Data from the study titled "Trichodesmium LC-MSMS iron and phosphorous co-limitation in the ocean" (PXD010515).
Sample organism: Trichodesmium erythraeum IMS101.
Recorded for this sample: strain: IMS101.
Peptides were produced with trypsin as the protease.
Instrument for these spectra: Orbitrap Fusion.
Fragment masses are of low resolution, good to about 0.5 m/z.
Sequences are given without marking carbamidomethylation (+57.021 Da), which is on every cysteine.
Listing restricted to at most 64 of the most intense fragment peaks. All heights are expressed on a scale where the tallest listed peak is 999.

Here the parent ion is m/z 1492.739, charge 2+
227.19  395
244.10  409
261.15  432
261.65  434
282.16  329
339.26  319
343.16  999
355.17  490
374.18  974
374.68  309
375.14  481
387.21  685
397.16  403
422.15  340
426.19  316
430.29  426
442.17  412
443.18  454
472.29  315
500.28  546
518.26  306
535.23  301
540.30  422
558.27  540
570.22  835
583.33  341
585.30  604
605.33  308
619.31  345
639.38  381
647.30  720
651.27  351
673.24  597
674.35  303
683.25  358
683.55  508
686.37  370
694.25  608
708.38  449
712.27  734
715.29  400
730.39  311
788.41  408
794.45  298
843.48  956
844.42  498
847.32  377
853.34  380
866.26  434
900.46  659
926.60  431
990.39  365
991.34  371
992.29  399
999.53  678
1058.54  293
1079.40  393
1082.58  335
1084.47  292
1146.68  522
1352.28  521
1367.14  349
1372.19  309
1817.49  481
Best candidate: M[Oxidation]ILSGELDDLPEQAFYM[Oxidation]VGGIDQVIAK
Posterior probability: 0.90
Modified residues: oxidation on M1 and oxidation on M17
Cleavages seen: 12 of 26
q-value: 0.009
Protein: ATP synthase subunit beta (atpD, Q10Z38)
Fragment annotation:
y(4)+: 430.29
y(5)+: 558.27
y(6)+: 673.24
y(8)+: 843.48
y(9)+: 900.46
y(10)+: 999.53
y(11)+: 1146.68
b(2)+: 261.15
b(3)+: 374.18
b(5)+: 518.26
b(6)+: 647.30
b(9)+: 990.39
y(5)-H2O+: 540.30
b(4)-H2O+: 443.18
a(6)+: 619.31
y(6)+ iso1: 674.35
y(8)+ iso1: 844.42